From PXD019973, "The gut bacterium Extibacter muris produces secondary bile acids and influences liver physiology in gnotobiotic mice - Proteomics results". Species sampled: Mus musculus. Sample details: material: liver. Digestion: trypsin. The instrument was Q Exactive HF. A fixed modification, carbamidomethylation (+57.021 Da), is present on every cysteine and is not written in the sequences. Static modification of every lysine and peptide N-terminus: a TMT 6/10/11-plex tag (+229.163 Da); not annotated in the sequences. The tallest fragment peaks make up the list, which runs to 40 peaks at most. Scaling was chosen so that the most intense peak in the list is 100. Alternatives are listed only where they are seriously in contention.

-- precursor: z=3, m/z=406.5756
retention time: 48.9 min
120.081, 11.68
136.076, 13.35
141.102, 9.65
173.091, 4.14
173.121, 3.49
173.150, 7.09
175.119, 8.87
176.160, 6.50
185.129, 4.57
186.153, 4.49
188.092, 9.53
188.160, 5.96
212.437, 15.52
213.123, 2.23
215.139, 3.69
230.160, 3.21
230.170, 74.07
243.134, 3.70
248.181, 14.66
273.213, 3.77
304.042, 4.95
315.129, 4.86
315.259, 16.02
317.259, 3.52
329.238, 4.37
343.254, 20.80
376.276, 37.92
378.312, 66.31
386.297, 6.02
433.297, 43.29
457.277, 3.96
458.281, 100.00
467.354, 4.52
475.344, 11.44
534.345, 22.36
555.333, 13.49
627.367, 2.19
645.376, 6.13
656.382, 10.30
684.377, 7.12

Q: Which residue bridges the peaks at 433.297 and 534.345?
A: Delta = 101.048; match: threonine (T) (residue mass 101.048).

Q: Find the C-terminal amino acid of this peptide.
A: K = lysine.

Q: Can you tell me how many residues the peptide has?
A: It has 7 residues.

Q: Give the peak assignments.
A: 230.170 -> tag ion, 315.259 -> a1, 343.254 -> b1, 376.276 -> y1, 433.297 -> y2, 458.281 -> b2, 534.345 -> y3, 555.333 -> b3, 645.376 -> y4-H2O, 656.382 -> a4, 684.377 -> b4

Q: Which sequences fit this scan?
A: LDPETGK, probability 99%

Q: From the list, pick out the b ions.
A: b1, b2, b3 and b4.

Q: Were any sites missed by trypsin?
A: Zero.

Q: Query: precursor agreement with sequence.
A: The error is -1.6 ppm, given a calculated m/z of 406.5762.